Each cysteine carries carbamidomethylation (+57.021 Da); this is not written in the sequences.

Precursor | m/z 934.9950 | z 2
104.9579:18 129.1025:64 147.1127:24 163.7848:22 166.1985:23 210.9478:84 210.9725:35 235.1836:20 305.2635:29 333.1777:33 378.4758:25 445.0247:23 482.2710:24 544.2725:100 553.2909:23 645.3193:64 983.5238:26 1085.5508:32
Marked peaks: 129.1025 y1-H2O; 147.1127 y1; 333.1777 y3; 482.2710 b6-H2O; 544.2725 y5; 645.3193 y6; 983.5238 b13; 1085.5508 y12
Top hit: KAAAGTAAAAGAAAAVTPNGEK
Confidence: good
Chemical formula: C78H133N25O28
Error: +0.1 ppm
Matched intensity: 55%
Backbone bonds with an ion: 6 of 21
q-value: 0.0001
Protein match: Hypothetical membrane associated protein (H16_A2637, Q0K8F2)
Protein positions: 40-61
Organism: Cupriavidus necator

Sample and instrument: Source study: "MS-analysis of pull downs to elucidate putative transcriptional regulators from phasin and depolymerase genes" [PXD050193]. Sample: Cupriavidus necator H16. Conditions of this sample: strain: Re2058/pCB113 (derived from H16); material: promoter pull-down eluate from crude protein extract; medium: mineral salts medium with canola oil and urea; treatment: promoter DNA pull-down. Digest: trypsin. The instrument in this experiment was Q Exactive HF. Fragments with a clear isotope pattern were recalculated as singly charged ions.